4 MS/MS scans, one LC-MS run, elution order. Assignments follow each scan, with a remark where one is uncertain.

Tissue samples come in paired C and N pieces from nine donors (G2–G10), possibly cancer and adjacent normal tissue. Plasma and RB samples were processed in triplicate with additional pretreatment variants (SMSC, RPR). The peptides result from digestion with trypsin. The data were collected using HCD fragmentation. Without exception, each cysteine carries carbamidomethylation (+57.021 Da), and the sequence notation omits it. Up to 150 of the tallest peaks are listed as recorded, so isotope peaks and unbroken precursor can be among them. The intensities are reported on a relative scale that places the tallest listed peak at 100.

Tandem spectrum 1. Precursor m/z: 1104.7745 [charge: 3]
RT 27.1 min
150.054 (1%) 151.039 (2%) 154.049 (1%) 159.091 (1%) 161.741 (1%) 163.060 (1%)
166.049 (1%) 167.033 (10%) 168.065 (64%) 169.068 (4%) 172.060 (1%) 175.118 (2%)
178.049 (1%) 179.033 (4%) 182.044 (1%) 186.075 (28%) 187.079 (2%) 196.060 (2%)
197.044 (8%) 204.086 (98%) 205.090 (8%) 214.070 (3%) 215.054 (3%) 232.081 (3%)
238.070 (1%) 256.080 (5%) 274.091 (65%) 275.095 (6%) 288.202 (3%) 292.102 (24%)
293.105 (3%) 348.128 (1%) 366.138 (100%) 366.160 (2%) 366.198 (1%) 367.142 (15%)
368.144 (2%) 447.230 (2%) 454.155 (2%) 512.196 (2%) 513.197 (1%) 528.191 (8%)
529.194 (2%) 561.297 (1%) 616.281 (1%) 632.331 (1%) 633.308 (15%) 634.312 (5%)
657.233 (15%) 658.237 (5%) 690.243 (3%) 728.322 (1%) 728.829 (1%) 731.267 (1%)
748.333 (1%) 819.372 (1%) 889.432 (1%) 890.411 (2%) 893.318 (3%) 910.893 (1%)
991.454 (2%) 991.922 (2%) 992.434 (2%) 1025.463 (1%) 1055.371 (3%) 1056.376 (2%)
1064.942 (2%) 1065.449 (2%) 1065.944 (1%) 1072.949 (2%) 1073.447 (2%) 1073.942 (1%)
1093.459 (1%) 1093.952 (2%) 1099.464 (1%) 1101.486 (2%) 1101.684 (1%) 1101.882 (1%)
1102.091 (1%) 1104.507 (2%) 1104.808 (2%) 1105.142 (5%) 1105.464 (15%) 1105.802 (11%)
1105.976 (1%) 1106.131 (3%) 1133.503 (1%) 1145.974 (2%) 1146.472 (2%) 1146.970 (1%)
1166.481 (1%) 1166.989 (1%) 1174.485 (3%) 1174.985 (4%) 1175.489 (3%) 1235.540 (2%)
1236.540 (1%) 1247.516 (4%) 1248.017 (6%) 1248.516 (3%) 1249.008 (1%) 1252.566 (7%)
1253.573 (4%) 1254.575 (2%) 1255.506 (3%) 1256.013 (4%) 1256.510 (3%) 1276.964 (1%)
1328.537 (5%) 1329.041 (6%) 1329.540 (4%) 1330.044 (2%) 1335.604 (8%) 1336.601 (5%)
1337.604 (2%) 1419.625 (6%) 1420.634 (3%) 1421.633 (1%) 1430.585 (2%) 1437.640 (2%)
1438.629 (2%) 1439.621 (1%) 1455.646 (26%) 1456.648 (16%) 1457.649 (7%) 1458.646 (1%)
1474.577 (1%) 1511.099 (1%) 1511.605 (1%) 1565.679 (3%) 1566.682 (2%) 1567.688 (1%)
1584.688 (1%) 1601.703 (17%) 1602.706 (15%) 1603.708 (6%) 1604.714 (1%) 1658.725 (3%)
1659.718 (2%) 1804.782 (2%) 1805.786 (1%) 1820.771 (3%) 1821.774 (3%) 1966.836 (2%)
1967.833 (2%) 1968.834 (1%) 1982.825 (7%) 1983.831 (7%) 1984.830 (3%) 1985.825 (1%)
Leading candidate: N[Glycan:HexNAc4Hex5Fuc1NeuAc1]FTAADWGQSR (0.90)
Precursor mass error: +1.1 ppm; Observed mass: 3311.302 Da
Peak assignments: 366.138: oxonium HexHexNAc; 204.086: oxonium HexNAc; 274.091: oxonium NeuAc-H2O; 168.065: oxonium HexNAc-2H2O; 186.075: oxonium HexNAc-H2O; 1455.646: Y1; 292.102: oxonium NeuAc; 1601.703: Y1+Fuc; 1456.648: Y1 13C; 633.308: y5; 367.142: oxonium HexHexNAc 13C; 1602.706: Y1+Fuc 13C; 657.233: oxonium HexHexNAcNeuAc; 205.090: oxonium HexNAc 13C; 528.191: oxonium Hex2HexNAc; 1982.825: Y4; 1252.566: Y0; 1983.831: Y4 13C; 1457.649: Y1 13C2; 275.095: oxonium NeuAc-H2O 13C; 1603.708: Y1+Fuc 13C2; 634.312: y5 13C; 658.237: oxonium HexHexNAcNeuAc 13C; 169.068: oxonium HexNAc-2H2O 13C; 1253.573: Y0 13C; 1984.830: Y4 13C2; 1658.725: Y2; 293.105: oxonium NeuAc 13C; 1820.771: Y3; 1821.774: Y3 13C; 512.196: oxonium HexHexNAcFuc; 368.144: oxonium HexHexNAc 13C2; 1804.782: Y2+Fuc; 991.922: Y4++; 991.454: y9; 175.118: y1; 1659.718: Y2 13C; 1072.949: Y5++; 187.079: oxonium HexNAc-H2O 13C; 529.194: oxonium Hex2HexNAc 13C; 890.411: y8; 1073.447: Y5++ 13C; 1254.575: Y0 13C2; 366.160: y6-NH3++; 447.230: y4; 819.372: y7; 910.893: Y3++; 1805.786: Y2+Fuc 13C; 1604.714: Y1+Fuc 13C3; 728.322: Y1++; 728.829: Y1++ 13C; 748.333: y6; 159.091: W immonium; 616.281: y5-NH3; 1073.942: Y5++ 13C2; 513.197: oxonium HexHexNAcFuc 13C; 1458.646: Y1 13C3; 1985.825: Y4 13C3

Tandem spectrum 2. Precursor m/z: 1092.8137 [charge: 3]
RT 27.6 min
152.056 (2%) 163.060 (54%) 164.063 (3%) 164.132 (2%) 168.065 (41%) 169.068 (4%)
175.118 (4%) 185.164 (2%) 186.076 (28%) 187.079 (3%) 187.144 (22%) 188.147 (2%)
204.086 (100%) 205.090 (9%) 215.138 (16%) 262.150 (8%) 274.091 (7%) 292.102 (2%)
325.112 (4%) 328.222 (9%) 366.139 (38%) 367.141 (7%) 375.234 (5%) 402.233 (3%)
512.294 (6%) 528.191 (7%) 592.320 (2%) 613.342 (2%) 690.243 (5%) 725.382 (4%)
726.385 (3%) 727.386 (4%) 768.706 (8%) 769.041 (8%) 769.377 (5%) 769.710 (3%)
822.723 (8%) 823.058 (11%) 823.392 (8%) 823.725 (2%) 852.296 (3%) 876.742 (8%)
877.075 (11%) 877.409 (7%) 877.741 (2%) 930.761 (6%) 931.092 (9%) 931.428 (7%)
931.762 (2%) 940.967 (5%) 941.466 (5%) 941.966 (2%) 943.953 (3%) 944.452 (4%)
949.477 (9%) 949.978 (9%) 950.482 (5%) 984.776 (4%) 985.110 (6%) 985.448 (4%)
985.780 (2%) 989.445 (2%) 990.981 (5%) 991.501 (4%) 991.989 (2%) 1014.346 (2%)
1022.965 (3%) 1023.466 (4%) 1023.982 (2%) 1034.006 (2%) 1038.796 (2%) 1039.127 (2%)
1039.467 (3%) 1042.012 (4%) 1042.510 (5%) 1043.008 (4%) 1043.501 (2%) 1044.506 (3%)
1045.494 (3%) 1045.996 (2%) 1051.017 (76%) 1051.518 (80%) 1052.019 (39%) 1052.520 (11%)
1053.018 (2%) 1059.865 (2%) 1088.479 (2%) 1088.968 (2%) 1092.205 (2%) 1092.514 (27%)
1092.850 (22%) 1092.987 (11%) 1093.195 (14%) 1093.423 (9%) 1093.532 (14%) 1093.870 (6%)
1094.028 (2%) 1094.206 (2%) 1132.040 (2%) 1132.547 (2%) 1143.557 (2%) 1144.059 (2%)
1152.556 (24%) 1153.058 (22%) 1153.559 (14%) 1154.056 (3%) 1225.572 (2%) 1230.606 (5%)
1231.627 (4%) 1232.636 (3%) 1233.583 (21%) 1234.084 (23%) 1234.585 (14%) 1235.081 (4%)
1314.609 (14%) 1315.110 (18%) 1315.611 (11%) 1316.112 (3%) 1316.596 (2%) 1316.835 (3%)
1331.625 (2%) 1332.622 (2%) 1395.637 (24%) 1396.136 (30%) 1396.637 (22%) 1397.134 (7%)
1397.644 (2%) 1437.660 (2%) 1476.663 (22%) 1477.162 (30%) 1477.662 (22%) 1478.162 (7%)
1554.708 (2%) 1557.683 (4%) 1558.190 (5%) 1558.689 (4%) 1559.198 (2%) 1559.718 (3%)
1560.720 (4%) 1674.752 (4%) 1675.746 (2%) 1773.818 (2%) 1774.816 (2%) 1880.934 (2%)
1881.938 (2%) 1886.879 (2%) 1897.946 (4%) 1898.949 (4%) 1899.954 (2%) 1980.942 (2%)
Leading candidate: TILVDNNTWNNTHISR plus an N-glycan near 1378 Da; its composition is open (0.90)
Observed mass: 3275.419 Da
Peak assignments: 204.086: oxonium HexNAc; 1051.518: Y1++ 13C; 1051.017: Y1++; 168.065: oxonium HexNAc-2H2O; 1052.019: Y1++ 13C2; 366.139: oxonium HexHexNAc; 1396.136: Y5++ 13C; 186.076: oxonium HexNAc-H2O; 1152.556: Y2++; 1395.637: Y5++; 1234.084: Y3++ 13C; 187.144: a2; 1396.637: Y5++ 13C2; 1153.058: Y2++ 13C; 1233.583: Y3++; 1315.110: Y4++ 13C; 215.138: b2; 1234.585: Y3++ 13C2; 1314.609: Y4++; 1153.559: Y2++ 13C2; 823.058: Y3+++ 13C; 1315.611: Y4++ 13C2; 877.075: Y4+++ 13C; 1052.520: Y1++ 13C3; 931.092: Y5+++ 13C; 328.222: b3; 949.477: Y0++; 205.090: oxonium HexNAc 13C; 949.978: Y0++ 13C; 262.150: y2; 769.041: Y2+++ 13C; 822.723: Y3+++; 876.742: Y4+++; 768.706: Y2+++; 823.392: Y3+++ 13C2; 877.409: Y4+++ 13C2; 931.428: Y5+++ 13C2; 367.141: oxonium HexHexNAc 13C; 1397.134: Y5++ 13C3; 528.191: oxonium Hex2HexNAc; 930.761: Y5+++; 512.294: y4; 375.234: y3; 769.377: Y2+++ 13C2; 950.482: Y0++ 13C2; 1898.949: Y0 13C; 1897.946: Y0; 175.118: y1; 1235.081: Y3++ 13C3; 169.068: oxonium HexNAc-2H2O 13C; 727.386: y6; 1316.112: Y4++ 13C3; 1154.056: Y2++ 13C3; 187.079: oxonium HexNAc-H2O 13C; 769.710: Y2+++ 13C3; 613.342: y5; 823.725: Y3+++ 13C3; 1899.954: Y0 13C2; 1225.572: y10-NH3; 931.762: Y5+++ 13C3; 188.147: a2 13C; 877.741: Y4+++ 13C3

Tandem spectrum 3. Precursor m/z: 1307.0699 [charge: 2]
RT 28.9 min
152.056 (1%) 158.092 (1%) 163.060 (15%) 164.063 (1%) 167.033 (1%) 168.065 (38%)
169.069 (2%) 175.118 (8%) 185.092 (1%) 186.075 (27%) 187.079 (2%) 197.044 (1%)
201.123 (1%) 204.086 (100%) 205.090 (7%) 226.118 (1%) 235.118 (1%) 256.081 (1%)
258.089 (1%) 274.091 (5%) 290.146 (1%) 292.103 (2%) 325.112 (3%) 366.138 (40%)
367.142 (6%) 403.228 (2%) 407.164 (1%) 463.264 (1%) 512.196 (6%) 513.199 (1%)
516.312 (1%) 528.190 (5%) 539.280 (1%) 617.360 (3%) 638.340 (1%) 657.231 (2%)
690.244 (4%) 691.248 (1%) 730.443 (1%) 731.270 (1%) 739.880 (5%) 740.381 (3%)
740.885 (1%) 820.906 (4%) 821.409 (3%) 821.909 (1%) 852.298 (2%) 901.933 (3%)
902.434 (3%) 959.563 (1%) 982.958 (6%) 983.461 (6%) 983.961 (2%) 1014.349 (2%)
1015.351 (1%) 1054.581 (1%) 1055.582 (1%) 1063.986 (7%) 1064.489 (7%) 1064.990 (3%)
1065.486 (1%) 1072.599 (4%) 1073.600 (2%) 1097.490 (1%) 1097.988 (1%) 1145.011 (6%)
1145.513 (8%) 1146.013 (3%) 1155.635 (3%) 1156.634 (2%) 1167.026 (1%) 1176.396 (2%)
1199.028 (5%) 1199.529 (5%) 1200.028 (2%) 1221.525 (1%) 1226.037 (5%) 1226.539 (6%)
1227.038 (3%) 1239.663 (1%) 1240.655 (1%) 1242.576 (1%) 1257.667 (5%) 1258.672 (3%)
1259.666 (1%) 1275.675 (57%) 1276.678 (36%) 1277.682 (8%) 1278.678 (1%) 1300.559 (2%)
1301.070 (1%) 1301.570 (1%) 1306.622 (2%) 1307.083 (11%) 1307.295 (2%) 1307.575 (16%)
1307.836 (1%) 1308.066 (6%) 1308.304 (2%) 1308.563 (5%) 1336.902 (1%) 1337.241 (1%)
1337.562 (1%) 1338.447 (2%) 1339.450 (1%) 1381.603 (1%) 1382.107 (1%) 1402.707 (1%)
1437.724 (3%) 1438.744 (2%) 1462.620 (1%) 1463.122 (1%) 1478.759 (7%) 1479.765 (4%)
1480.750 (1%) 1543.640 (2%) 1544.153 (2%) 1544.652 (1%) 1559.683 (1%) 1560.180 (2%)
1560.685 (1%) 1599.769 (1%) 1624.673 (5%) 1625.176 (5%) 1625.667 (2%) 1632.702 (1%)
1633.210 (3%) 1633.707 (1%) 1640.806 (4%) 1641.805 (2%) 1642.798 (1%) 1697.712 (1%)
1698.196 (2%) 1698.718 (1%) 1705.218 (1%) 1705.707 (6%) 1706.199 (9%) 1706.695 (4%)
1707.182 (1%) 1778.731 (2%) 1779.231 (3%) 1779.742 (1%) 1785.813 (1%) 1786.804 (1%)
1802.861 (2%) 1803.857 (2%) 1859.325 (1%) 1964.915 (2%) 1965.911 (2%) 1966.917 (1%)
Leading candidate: EVNITIIDR plus an N-glycan near 1541 Da; its composition is open (0.90)
Observed mass: 2612.125 Da
Peak assignments: 204.086: oxonium HexNAc; 1275.675: Y1; 366.138: oxonium HexHexNAc; 168.065: oxonium HexNAc-2H2O; 1276.678: Y1 13C; 186.075: oxonium HexNAc-H2O; 1277.682: Y1 13C2; 175.118: y1; 205.090: oxonium HexNAc 13C; 1478.759: Y2; 983.461: Y5++ 13C; 367.142: oxonium HexHexNAc 13C; 982.958: Y5++; 739.880: Y2++; 528.190: oxonium Hex2HexNAc; 1640.806: Y3; 1479.765: Y2 13C; 820.906: Y3++; 1072.599: Y0; 740.381: Y2++ 13C; 902.434: Y4++ 13C; 901.933: Y4++; 617.360: y5; 821.409: Y3++ 13C; 1641.805: Y3 13C; 403.228: y3; 169.069: oxonium HexNAc-2H2O 13C; 983.961: Y5++ 13C2; 1965.911: Y5 13C; 1964.915: Y5; 187.079: oxonium HexNAc-H2O 13C; 1073.600: Y0 13C; 1803.857: Y4 13C; 1802.861: Y4; 290.146: y2; 516.312: y4; 1642.798: Y3 13C2; 821.909: Y3++ 13C2; 740.885: Y2++ 13C2; 1278.678: Y1 13C3; 1966.917: Y5 13C2

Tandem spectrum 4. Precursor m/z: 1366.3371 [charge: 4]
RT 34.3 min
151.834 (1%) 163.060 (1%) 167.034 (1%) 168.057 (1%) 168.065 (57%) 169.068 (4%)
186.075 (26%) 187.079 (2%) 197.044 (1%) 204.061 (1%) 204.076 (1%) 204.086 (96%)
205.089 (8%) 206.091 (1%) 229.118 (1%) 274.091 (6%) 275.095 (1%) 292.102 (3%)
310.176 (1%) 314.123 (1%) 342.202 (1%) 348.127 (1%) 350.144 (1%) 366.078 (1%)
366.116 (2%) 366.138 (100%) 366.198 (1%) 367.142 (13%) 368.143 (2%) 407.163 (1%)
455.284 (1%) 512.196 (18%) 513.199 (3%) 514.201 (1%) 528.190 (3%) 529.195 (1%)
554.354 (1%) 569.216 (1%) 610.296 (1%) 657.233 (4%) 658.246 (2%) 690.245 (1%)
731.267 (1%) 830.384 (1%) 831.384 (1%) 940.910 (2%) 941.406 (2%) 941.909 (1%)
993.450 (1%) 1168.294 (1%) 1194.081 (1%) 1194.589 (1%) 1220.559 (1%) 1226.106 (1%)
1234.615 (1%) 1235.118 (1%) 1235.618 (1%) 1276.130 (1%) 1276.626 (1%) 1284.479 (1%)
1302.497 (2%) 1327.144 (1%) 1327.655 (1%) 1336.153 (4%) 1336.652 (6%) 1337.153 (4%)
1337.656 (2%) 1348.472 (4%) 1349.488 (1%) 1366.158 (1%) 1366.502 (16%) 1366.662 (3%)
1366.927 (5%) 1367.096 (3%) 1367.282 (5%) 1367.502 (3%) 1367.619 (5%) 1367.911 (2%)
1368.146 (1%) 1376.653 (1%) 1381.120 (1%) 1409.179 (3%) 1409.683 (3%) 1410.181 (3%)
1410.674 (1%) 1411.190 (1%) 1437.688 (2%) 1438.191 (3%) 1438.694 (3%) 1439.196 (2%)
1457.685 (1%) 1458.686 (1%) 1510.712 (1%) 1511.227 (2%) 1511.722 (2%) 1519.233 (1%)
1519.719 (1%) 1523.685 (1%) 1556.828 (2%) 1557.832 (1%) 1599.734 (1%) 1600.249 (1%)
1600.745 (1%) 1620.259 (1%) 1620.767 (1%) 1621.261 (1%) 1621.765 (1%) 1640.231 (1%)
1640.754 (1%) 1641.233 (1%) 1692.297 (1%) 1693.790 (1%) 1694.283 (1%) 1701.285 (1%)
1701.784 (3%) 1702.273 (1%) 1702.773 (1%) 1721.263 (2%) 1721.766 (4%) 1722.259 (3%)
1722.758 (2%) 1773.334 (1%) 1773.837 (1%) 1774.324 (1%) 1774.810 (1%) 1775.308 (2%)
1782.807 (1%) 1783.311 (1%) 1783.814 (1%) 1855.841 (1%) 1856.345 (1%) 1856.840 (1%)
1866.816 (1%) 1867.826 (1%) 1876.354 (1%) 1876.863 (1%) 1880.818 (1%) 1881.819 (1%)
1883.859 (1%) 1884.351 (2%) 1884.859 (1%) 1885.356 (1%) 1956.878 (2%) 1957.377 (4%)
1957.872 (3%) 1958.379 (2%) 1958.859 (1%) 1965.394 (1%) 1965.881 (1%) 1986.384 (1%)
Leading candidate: unassigned
Observed mass: 5461.319 Da